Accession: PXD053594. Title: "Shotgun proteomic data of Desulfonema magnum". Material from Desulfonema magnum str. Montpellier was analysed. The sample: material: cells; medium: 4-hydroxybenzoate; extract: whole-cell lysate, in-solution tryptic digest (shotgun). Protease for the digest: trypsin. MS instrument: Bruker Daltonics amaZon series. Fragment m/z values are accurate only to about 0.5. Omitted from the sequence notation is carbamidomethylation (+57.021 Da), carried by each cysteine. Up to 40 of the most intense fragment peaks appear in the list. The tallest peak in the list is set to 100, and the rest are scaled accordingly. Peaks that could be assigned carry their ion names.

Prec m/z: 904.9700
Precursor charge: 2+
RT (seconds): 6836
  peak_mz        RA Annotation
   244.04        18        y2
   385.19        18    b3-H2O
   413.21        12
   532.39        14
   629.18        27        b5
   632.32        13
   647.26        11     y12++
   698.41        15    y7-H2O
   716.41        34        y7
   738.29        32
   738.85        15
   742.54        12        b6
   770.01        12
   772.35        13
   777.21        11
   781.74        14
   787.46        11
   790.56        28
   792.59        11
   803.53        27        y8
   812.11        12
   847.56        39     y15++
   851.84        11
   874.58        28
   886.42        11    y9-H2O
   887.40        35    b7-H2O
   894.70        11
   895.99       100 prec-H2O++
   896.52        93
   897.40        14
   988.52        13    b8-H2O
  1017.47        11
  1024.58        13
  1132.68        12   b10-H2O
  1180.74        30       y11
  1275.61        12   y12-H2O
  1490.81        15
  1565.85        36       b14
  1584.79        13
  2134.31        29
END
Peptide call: DTWILIYTSGTTGRPK
Match probability: 90%
Modifications: none; Elemental formula: C82H129N21O25; Precursor error: -11.8 ppm; Matched intensity: 51%; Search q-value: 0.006; Taxon: Desulfonema magnum; Measured neutral mass: 1807.925 Da